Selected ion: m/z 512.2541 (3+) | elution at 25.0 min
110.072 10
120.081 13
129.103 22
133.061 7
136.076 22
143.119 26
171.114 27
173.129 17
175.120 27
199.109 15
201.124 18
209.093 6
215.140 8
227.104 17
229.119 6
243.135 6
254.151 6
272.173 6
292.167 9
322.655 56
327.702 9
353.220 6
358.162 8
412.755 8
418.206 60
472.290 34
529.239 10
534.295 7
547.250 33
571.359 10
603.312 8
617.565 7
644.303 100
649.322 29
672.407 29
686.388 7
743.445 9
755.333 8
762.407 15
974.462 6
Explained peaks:
y1+: 175.120
y4+: 418.206
y5+: 547.250
y6+: 644.303
y6++: 322.655
b2+: 292.167
b4+: 534.295
b5+: 649.322
b6+: 762.407
y5-H2O+: 529.239
y7-H2O+: 755.333
internal EP-CO: 199.109
internal LD-CO: 201.124
internal EP-H2O: 209.093
internal EL-CO: 215.140
internal EP: 227.104
internal LD: 229.119
internal EL: 243.135
internal ELD: 358.162
Imm-Y: 136.076
Best candidate: YKELDIEPEGGER
Assignment confidence: confident, 99%
Other candidates: nothing close
Modifications: none
Elemental formula: C66H103N17O25
Mass error: +6.1 ppm
Intensity explained: 63%
Bonds covered: 8 of 12
Species: Homo sapiens
Order not fixed by the main ion series: Y1-K2, E3-L4, G10-E12

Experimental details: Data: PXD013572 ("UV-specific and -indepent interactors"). Organism(s): Homo sapiens. Sample details: strain: U2OS Flp-In/T-REx; material: cells, chromatin-enriched fraction; treatment: UV-C irradiation; dose: 20 J/m2; time: 1 h after UV; medium: DMEM with 10% fetal bovine serum. Proteolysis: trypsin. Instrument used: Q Exactive. Fragmentation used: HCD.